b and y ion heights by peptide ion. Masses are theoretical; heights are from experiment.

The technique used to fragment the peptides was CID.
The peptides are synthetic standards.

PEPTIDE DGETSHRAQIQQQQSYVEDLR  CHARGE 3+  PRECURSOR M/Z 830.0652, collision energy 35
288.203;55 = y(2)
302.098;11 = b(3)
314.122;4 = b(6)++
316.174;4 = y(5)++
392.173;8 = b(7)++
397.706;12 = y(6)++
403.146;22 = b(4)
403.230;22 = y(3)
441.222;7 = y(7)++
490.178;7 = b(5)
491.720;19 = b(9)++
505.251;9 = y(8)++
532.273;24 = y(4)
548.263;39 = b(10)++
569.280;8 = y(9)++
612.292;49 = b(11)++
627.237;33 = b(6)
631.341;31 = y(5)
633.310;12 = y(10)++
676.321;43 = b(12)++
697.339;46 = y(11)++
740.350;83 = b(13)++
753.881;10 = y(12)++
783.338;45 = b(7)
794.404;100 = y(6)
804.380;69 = b(14)++
847.896;8 = b(15)++
853.429;3 = y(14)++
854.375;15 = b(8)
881.436;76 = y(7)
929.427;46 = b(16)++
931.479;44 = y(15)++
978.962;19 = b(17)++
982.434;28 = b(9)
1000.009;25 = y(16)++
1009.495;61 = y(8)
1043.483;80 = b(18)++
1043.525;80 = y(17)++
1094.049;23 = y(18)++
1095.518;44 = b(10)
1137.553;38 = y(9)
1157.538;21 = b(20)++
1158.570;12 = y(19)++
1187.081;8 = y(20)++
1223.576;39 = b(11)
1265.612;22 = y(10)
1351.635;13 = b(12)
1393.671;12 = y(11)
1479.693;8 = b(13)
1506.755;2 = y(12)
1634.813;3 = y(13)

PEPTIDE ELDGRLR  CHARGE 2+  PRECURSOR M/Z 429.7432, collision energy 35
175.119;11 = y(1)
243.134;19 = b(2)
251.166;100 = y(4)++
286.145;1 = b(5)++
288.203;11 = y(2)
308.680;11 = y(5)++
358.161;3 = b(3)
365.222;37 = y(6)++
415.182;4 = b(4)
444.304;1 = y(3)
501.326;3 = y(4)
571.283;4 = b(5)
616.353;13 = y(5)
684.367;6 = b(6)
729.437;2 = y(6)

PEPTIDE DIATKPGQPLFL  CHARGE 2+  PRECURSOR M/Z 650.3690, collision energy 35
229.118;9 = b(2)
279.170;21 = y(2)
300.155;7 = b(3)
342.190;4 = b(7)++
392.254;1 = y(3)
401.203;30 = b(4)
406.219;3 = b(8)++
450.271;2 = y(8)++
454.745;5 = b(9)++
489.307;71 = y(4)
500.795;5 = y(9)++
511.287;25 = b(10)++
529.298;34 = b(5)
536.313;42 = y(10)++
584.822;100 = b(11)++
617.366;5 = y(5)
626.351;5 = b(6)
674.387;2 = y(6)
683.372;5 = b(7)
771.440;85 = y(7)
811.431;78 = b(8)
899.535;25 = y(8)
908.484;4 = b(9)
1000.583;18 = y(9)
1021.568;36 = b(10)
1071.620;13 = y(10)
1168.636;3 = b(11)
1184.704;1 = y(11)

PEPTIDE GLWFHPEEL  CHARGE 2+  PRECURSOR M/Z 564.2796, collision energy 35
171.113;5 = b(2)
261.145;3 = y(2)
321.163;1 = b(5)++
357.192;17 = b(3)
386.187;1 = y(6)++
390.187;1 = y(3)
479.227;100 = y(7)++
487.240;32 = y(4)
498.732;31 = b(8)++
504.261;9 = b(4)
535.769;3 = y(8)++
624.299;24 = y(5)
641.319;26 = b(5)
738.372;1 = b(6)
771.367;44 = y(6)
867.415;11 = b(7)
957.446;54 = y(7)
996.457;30 = b(8)

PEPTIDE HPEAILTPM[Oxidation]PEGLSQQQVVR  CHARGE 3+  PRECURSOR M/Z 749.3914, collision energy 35
235.119;2 = b(2)
251.161;1 = y(4)++
274.187;12 = y(2)
315.190;1 = y(5)++
331.187;1 = b(6)++
364.162;1 = b(3)
373.256;13 = y(3)
379.219;1 = y(6)++
381.711;1 = b(7)++
422.735;4 = y(7)++
430.237;1 = b(8)++
435.199;1 = b(4)
479.277;2 = y(8)++
501.314;16 = y(4)
503.755;3 = b(9)++
507.788;3 = y(9)++
548.283;6 = b(5)
572.309;1 = y(10)++
616.803;3 = b(11)++
620.836;100 = y(11)++
629.373;20 = y(5)
645.313;8 = b(12)++
661.367;11 = b(6)
694.354;8 = y(12)++
701.855;36 = b(13)++
742.880;11 = y(13)++
745.371;1 = b(14)++
757.432;13 = y(6)
762.414;30 = b(7)
844.464;43 = y(7)
849.946;2 = y(15)++
859.467;1 = b(8)
906.488;1 = y(16)++
942.006;1 = y(17)++
957.548;5 = y(8)
1006.503;27 = b(9)
1006.528;27 = y(18)++
1014.569;16 = y(9)
1055.054;1 = y(19)++
1103.555;1 = b(10)
1143.612;1 = y(10)
1232.598;2 = b(11)
1240.664;36 = y(11)
1289.620;1 = b(12)
1387.700;2 = y(12)
1402.703;1 = b(13)
1484.753;1 = y(13)
1489.736;1 = b(14)
1585.800;1 = y(14)
1617.794;1 = b(15)
1745.853;1 = b(16)

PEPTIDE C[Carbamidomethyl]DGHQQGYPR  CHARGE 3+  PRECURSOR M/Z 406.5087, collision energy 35
136.589;18 = y(2)++
175.119;32 = y(1)
218.121;4 = y(3)++
235.576;9 = b(4)++
246.632;3 = y(4)++
272.172;93 = y(2)
276.065;14 = b(2)
299.606;18 = b(5)++
333.086;8 = b(3)
363.635;21 = b(6)++
374.690;24 = y(6)++
392.146;24 = b(7)++
435.235;18 = y(3)
443.220;13 = y(7)++
470.145;37 = b(4)
471.731;90 = y(8)++
473.677;79 = b(8)++
492.257;100 = y(4)
522.204;20 = b(9)++
529.244;41 = y(9)++
598.204;10 = b(5)
620.315;15 = y(5)
726.262;1 = b(6)
748.374;2 = y(6)
885.433;1 = y(7)

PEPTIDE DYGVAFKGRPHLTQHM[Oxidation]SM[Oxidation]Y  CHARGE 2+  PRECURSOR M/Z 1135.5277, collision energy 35
336.119;1 = b(3)
416.149;1 = y(3)
435.187;1 = b(4)
506.225;2 = b(5)
546.285;1 = b(10)++
563.184;3 = y(4)
590.250;1 = y(9)++
653.293;6 = b(6)
671.357;1 = b(12)++
700.243;8 = y(5)
745.337;2 = y(12)++
781.388;2 = b(7)
785.910;2 = b(14)++
809.385;4 = y(13)++
828.302;1 = y(6)
838.409;5 = b(8)
854.439;20 = b(15)++
882.919;8 = y(14)++
918.438;7 = y(15)++
927.957;14 = b(16)++
929.349;12 = y(7)
967.972;3 = y(16)++
971.473;7 = b(17)++
994.510;30 = b(9)
996.483;5 = y(17)++
1042.433;6 = y(8)
1044.991;15 = b(18)++
1078.014;100 = y(18)++
1091.563;6 = b(10)

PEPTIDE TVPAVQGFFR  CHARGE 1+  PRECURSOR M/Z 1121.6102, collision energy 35
322.187;4 = y(2)
369.213;6 = b(4)
469.256;11 = y(3)
526.277;35 = y(4)
596.340;3 = b(6)
653.362;2 = b(7)
654.336;21 = y(5)
753.404;14 = y(6)
800.430;11 = b(8)
824.441;7 = y(7)
921.494;100 = y(8)
947.499;8 = b(9)
1020.562;21 = y(9)

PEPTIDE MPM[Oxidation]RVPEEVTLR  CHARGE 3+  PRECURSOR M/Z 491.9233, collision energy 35
175.119;2 = y(1)
195.129;1 = y(3)++
229.101;2 = b(2)
244.663;1 = y(4)++
266.622;1 = b(4)++
288.203;2 = y(2)
309.184;1 = y(5)++
316.156;7 = b(5)++
364.683;2 = b(6)++
376.136;1 = b(3)
389.251;6 = y(3)
422.232;10 = y(7)++
429.204;6 = b(7)++
471.766;3 = y(8)++
488.319;1 = y(4)
532.237;1 = b(4)
543.260;2 = b(9)++
549.817;3 = y(9)++
593.783;1 = b(10)++
617.362;6 = y(5)
623.335;17 = y(10)++
631.305;8 = b(5)
650.325;1 = b(11)++
671.861;100 = y(11)++
728.358;2 = b(6)
746.404;2 = y(6)
843.457;10 = y(7)
857.401;1 = b(7)
942.525;1 = y(8)
986.443;1 = b(8)

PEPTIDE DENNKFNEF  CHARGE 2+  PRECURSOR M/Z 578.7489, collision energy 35
166.086;5 = y(1)
245.077;15 = b(2)
295.129;7 = y(2)
359.120;4 = b(3)
374.667;3 = b(6)++
399.693;1 = y(6)++
409.172;7 = y(3)
456.714;4 = y(7)++
473.163;11 = b(4)
496.209;100 = b(8)++
521.235;3 = y(8)++
556.240;41 = y(4)
601.258;16 = b(5)
684.335;4 = y(5)
748.326;16 = b(6)
798.378;6 = y(6)
862.369;21 = b(7)
912.421;22 = y(7)
991.412;46 = b(8)

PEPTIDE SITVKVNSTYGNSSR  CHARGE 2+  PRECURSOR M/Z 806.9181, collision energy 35
262.151;2 = y(2)
302.171;9 = b(3)
349.183;3 = y(3)
392.683;1 = y(7)++
401.239;7 = b(4)
415.243;1 = b(8)++
436.199;1 = y(8)++
463.226;3 = y(4)
493.220;1 = y(9)++
520.247;16 = y(5)
529.334;6 = b(5)
542.755;2 = y(10)++
547.298;1 = b(10)++
606.802;35 = y(11)++
628.403;35 = b(6)
656.336;18 = y(12)++
676.346;2 = b(13)++
683.311;16 = y(6)
706.860;36 = y(13)++
742.446;15 = b(7)
763.402;6 = y(14)++
784.358;32 = y(7)
829.478;3 = b(8)
871.390;29 = y(8)
930.525;2 = b(9)
985.433;99 = y(9)
1084.502;100 = y(10)
1093.589;5 = b(10)
1150.610;2 = b(11)
1212.597;41 = y(11)
1264.653;2 = b(12)
1311.665;6 = y(12)
1351.685;1 = b(13)
1412.713;4 = y(13)
1438.717;1 = b(14)

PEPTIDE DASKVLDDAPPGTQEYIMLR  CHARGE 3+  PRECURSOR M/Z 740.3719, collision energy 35
210.125;1 = y(3)++
251.137;1 = b(5)++
274.103;1 = b(3)
288.203;3 = y(2)
348.199;1 = y(5)++
365.193;1 = b(7)++
402.198;2 = b(4)
419.243;7 = y(3)
422.706;1 = b(8)++
458.225;3 = b(9)++
476.750;2 = y(7)++
501.267;1 = b(5)
506.751;6 = b(10)++
527.273;3 = y(8)++
532.328;7 = y(4)
555.277;3 = b(11)++
614.351;6 = b(6)
634.312;9 = b(13)++
652.837;100 = y(11)++
688.356;8 = y(12)++
695.391;11 = y(5)
698.341;5 = b(14)++
745.869;1 = y(13)++
762.862;4 = b(15)++
803.383;7 = y(14)++
824.433;7 = y(6)
844.394;10 = b(16)++
844.405;10 = b(8)
900.936;7 = b(17)++
909.459;4 = y(16)++
915.442;49 = b(9)
952.492;9 = y(7)
966.456;5 = b(18)++
973.506;6 = y(17)++
1012.495;3 = b(10)
1017.022;3 = y(18)++
1022.998;6 = b(19)++
1052.541;2 = y(19)++
1053.540;8 = y(8)
1109.547;1 = b(11)
1110.561;1 = y(9)
1166.569;2 = b(12)
1207.614;11 = y(10)
1267.616;1 = b(13)
1304.667;3 = y(11)
1375.704;1 = y(12)